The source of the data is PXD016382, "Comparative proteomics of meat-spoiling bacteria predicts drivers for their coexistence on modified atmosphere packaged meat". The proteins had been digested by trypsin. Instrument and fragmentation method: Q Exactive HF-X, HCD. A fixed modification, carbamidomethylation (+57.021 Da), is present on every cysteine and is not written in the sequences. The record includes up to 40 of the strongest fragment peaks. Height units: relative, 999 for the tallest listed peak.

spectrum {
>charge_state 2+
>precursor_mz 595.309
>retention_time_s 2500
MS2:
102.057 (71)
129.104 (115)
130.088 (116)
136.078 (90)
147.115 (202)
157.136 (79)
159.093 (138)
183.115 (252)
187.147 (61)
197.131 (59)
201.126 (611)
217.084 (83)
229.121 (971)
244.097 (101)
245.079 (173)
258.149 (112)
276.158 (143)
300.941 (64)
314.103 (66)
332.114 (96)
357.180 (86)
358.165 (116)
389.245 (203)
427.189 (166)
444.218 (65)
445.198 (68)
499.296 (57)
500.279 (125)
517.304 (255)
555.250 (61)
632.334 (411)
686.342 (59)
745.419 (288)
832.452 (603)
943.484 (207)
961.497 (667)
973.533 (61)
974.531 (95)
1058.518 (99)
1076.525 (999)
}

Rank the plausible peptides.
IDESLDQLEK
Match confidence: 95%

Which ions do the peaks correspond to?
Imm-E (102.057), y1-18 (129.104), y1-17 (130.088), y1 (147.115), a2 (201.126), int ES (217.084), b2 (229.121), int DQ (244.097), int DE (245.079), y2-18 (258.149), y2 (276.158), int DES-18 (314.103), int DES (332.114), int LDQ (357.180), b3 (358.165), y3 (389.245), b4-18 (427.189), int SLDQ (444.218), b4 (445.198), y4-18 (499.296), y4-17 (500.279), y4 (517.304), y5 (632.334), y6 (745.419), y7 (832.452), y8-18 (943.484), y8 (961.497), y9-18 (1058.518), y9 (1076.525)